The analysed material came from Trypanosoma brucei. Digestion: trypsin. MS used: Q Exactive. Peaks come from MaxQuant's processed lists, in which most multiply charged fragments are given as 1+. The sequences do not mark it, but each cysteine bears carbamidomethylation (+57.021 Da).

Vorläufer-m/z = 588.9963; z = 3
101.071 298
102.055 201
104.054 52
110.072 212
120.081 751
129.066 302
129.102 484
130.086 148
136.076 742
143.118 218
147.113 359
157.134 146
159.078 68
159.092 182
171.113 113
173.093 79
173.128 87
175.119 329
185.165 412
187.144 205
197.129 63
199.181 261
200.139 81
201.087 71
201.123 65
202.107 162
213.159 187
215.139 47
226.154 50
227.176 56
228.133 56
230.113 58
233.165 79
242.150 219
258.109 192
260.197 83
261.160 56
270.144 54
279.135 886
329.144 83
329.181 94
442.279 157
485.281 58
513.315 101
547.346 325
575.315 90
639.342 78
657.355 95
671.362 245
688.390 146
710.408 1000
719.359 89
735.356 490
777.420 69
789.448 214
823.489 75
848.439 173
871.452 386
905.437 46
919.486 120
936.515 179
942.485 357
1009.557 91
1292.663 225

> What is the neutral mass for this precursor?
A neutral mass of 1763.967 Da follows from (m/z − 1.00728) × 3.

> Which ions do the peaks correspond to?
- y1 +K, 147.113
- y2 +L, 260.197
- y3^2+ +L, 187.144
- y5 +SS, 547.346
- y6 +Y, 710.408
- y7 +L, 823.489
- y9 +DA, 1009.557
- b6, 657.355
- b6^2+, 329.181
- b8 +VD, 871.452
- b9 +A, 942.485
- y1-H2O, 129.102
- y1-NH3, 130.086
- b5-NH3^2+, 270.144
- b6-H2O, 639.342
- Imm-Q, 101.071
- Imm-Y, 136.076

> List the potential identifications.
KIAQDTVDALYSSLLK
Confidence in the match: near certain

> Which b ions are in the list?
b6, b8 and b9.

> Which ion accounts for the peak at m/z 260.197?
m/z 260.197 is identified as y2, representing the last 2 residues (LK), charge 1+.

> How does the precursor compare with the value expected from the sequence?
theoretical_mz=588.9962; error=+0.1 ppm.